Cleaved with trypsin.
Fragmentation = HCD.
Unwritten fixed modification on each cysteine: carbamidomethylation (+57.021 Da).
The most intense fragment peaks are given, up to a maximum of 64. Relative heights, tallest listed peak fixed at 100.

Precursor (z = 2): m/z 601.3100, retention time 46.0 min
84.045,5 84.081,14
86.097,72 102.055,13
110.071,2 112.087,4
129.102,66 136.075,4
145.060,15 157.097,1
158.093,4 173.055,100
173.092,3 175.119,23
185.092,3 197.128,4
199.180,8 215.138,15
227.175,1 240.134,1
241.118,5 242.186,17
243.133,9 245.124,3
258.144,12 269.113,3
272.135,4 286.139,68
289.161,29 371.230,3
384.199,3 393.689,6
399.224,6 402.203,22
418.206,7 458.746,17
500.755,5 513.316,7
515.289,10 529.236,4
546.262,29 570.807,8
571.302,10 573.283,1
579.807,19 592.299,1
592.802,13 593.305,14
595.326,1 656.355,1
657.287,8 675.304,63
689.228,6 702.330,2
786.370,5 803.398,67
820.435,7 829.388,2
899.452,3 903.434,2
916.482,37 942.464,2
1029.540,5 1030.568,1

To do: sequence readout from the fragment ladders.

Since the precursor at m/z 601.3100 has charge 2+, its neutral mass is 1200.605 Da.

y series, read from the C-terminus, beginning at water plus a proton (19.018):
y1 175.119: +156.101 = R
y2 289.161: +114.042 = N
y3 418.206: +129.045 = E
y4 546.262: +128.056 = Q
y5 675.304: +129.042 = E
y6 803.398: +128.094 = K
y7 916.482: +113.084 = L/I
Between the last y ion and the whole peptide (MH+): 285.13 = a gap that could be E + R, or V + W

b series | from N-terminus | start H+ (1.007):
b(n) 173.055: +172.048 = a gap that could be D + G
b(n) 286.139: +113.084 = L/I
b(n) 399.224: +113.085 = L/I
b(n) 656.355: +257.131 = a gap that could be A + W, or E + K, or R + T

What the steps support is {172.048}LLKEQENR; they leave the rest open. Mass does not tell L from I, so L stands for either.

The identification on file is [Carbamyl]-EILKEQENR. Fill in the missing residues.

172.048 Da is [Carbamyl]-E, whose residues add up to 172.048.
Its calculated mass is 1200.610 Da, and the precursor gives 1200.605.

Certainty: confident, 99%
Peak labels: 175.12 = y1 | 289.16 = y2 | 418.21 = y3 | 546.26 = y4 | 675.30 = y5 | 803.40 = y6 | 402.20 = y6^2 | 916.48 = y7 | 458.75 = y7^2 | 515.29 = y8^2 | 173.06 = b1 | 286.14 = b2 | 399.22 = b3 | 656.36 = b5 | 158.09 = y1-NH3 | 272.14 = y2-NH3 | 529.24 = y4-NH3 | 786.37 = y6-NH3 | 393.69 = y6-NH3^2 | 899.45 = y7-NH3 | 384.20 = b6-NH3^2 | 145.06 = a1 | 258.14 = a2 | 371.23 = a3 | 592.80 = precursor-NH3^2 | 199.18 = int(IL-CO) | 227.18 = int(IL) | 242.19 = int(LK) | 84.05 = immonium E-H2O | 84.08 = immonium K-NH3 | 86.10 = immonium L/I | 102.06 = immonium E | 112.09 = immonium R-NH3 | 593.31 = precursor-NH3^2 M+1